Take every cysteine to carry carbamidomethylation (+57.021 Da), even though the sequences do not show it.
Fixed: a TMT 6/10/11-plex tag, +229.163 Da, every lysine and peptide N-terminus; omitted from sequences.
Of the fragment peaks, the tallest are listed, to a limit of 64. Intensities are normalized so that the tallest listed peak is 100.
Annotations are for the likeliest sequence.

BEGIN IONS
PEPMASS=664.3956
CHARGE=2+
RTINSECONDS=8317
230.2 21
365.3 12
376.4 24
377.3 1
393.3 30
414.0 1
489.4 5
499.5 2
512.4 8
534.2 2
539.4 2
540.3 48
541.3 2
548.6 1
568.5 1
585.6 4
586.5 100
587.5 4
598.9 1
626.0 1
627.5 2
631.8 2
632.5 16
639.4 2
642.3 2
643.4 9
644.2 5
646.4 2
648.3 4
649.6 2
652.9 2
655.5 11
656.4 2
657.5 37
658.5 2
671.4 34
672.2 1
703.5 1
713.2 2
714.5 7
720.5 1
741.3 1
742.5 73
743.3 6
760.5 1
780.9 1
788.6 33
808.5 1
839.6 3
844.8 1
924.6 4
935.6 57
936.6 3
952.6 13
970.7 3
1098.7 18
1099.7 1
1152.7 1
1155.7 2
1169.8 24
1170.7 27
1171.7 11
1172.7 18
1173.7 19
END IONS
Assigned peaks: y1 +K = 376.4; y2 +L = 489.4; y3 +P = 586.5; y4 +A = 657.5; y5 +M = 788.6; y6 +F = 935.6; b1 +Y = 393.3; b2 +F = 540.3; b3 +M = 671.4; b4 +A = 742.5; b5 +P = 839.6; b6 +L = 952.6; a1 = 365.3; a2 = 512.4; a3 = 643.4; a4 = 714.5; a6 = 924.6; p-H2O²⁺ = 655.5; y1 iso1 = 377.3; b2 iso1 = 541.3; y3 iso1 = 587.5; y4 iso1 = 658.5; b3 iso1 = 672.2; y6 iso1 = 936.6
Suggested sequence: YFMAPLK, probability 0.99
Elemental formula: C59[13C]8H104N10[15N]2O13S
Theoretical neutral mass: 1326.7776 Da
Intensity explained: 71%
Backbone bonds with an ion: 6 of 6
Species: Homo sapiens
Observed mass: 1326.777 Da
Residues whose order the peaks leave open: none

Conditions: This one is from Homo sapiens. Sample conditions: run type: fraction series; strain: Jurkat; material: cells; health: T-cell acute lymphoblastic leukemia cell line; time: 4 hours; tmt channels: vehicle (DMSO) x3, ALV1 1 µM, ALV2 1 µM; fraction: 16. Peptides were produced with trypsin as the protease. MS/MS on Orbitrap Fusion Lumos, fragmentation by CID. Fragment masses are of low resolution, good to about 0.5 m/z.